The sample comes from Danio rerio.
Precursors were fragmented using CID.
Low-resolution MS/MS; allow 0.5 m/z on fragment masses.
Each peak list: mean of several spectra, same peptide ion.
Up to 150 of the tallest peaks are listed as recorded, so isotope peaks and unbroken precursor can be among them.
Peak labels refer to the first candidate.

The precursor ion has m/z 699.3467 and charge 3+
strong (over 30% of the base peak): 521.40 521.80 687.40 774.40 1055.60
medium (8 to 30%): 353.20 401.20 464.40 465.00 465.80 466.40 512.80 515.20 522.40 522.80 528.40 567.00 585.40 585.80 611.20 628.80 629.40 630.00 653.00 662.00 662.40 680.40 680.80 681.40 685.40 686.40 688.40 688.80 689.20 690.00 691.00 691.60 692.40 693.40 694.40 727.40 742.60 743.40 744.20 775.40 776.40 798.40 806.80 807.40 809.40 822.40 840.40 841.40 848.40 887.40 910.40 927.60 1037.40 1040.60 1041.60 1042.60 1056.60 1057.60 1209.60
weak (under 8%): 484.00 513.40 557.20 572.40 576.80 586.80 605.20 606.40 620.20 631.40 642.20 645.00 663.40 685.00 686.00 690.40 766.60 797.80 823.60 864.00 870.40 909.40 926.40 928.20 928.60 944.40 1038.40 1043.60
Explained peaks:
ion	m/z
y3	401.20
y4	515.20
y6	687.40
y7	774.40
y8	887.40
y9	944.40
y10	1041.60
y10 2+	521.40
y11 2+	585.40
y12 2+	628.80
y13 2+	685.40
b6	727.40
b8	927.60
b9	1055.60
b9 2+	528.40
b11	1209.60
b12 2+	662.00
b16 2+	848.40
y8-NH3	870.40
b3-H2O	353.20
y6 M+1	688.40
y7 M+1	775.40
y10 M+1	1042.60
b9 M+1	1056.60
Call: EQIIQDLSQPGISGDNPER
Reliability: high, 99%
Modifications: none; Elemental formula: C87H142N26O34; Calculated mass: 2095.0182 Da; Share of listed intensity explained: 40%; Residues whose order the peaks leave open: E1-D6, G14-D15, P17-R19